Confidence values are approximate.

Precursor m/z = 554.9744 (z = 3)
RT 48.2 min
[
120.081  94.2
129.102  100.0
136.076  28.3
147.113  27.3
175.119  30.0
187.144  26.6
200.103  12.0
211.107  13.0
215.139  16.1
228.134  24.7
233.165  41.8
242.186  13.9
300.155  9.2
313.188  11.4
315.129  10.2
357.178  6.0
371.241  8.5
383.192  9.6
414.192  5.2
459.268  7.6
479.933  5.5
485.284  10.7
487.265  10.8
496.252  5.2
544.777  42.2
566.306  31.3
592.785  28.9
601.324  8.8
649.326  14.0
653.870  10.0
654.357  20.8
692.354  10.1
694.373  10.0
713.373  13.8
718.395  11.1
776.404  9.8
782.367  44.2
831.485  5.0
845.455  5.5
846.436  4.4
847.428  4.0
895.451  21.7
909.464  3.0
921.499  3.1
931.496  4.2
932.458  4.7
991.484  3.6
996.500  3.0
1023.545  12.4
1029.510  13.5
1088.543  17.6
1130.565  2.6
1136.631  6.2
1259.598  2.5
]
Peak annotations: 147.11 y1, 782.37 y7, 895.45 y8, 1023.55 y9, 1136.63 y10, 653.87 y12^2, 718.40 y13^2, 228.13 b2, 357.18 b3, 129.10 y1-H2O, 211.11 b2-NH3, 300.16 int. EAV, 315.13 int. NEA, 136.08 imm. Y
First choice: LNEAVIKLPNSSSYK (99%)
Elemental formula: C74H123N19O24
Theoretical neutral mass: 1661.8988 Da
Precursor error: +1.5 ppm
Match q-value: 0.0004
Protein's organism: Mus musculus
Order taken from the database: L1-N2, A4-V5, P9-Y14

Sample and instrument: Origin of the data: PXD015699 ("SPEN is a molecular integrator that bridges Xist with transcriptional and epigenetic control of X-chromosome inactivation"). Source species: Mus musculus. Experimental condition: material: nuclear extract; extract: GFP-trap immunoprecipitate. Digestion was done with trypsin. Acquisition: HCD on Q Exactive HF-X.